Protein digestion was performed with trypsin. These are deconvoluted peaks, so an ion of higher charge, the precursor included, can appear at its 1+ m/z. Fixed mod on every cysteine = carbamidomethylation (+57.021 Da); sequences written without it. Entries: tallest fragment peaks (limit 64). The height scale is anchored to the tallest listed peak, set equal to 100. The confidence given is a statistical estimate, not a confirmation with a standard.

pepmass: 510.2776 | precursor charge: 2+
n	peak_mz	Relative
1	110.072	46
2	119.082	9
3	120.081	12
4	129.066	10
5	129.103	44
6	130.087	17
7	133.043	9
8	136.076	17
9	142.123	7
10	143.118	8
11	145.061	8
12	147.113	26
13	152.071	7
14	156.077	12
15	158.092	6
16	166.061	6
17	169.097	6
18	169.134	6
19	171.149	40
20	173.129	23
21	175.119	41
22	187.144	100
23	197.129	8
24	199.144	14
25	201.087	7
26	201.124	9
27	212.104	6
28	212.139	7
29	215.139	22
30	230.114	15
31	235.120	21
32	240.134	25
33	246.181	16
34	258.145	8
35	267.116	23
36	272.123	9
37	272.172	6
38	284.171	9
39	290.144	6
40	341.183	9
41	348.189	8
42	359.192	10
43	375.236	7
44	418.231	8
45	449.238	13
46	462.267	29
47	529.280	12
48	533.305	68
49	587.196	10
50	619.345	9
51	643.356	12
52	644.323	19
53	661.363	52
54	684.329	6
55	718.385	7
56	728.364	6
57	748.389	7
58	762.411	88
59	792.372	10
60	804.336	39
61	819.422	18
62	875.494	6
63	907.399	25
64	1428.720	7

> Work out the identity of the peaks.
175.119: y1+ | 375.236: y3+ | 462.267: y4+ | 533.305: y5+ | 661.363: y6+ | 762.411: y7+ | 875.494: y8+ | 145.061: b2+ | 258.145: b3+ | 359.192: b4+ | 158.092: y1-NH3+ | 643.356: y6-H2O+ | 240.134: b3-H2O+ | 341.183: b4-H2O+ | 728.364: b8-H2O+

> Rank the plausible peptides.
1. GSITQASTVR | 99%

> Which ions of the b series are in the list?
b2, b3 and b4.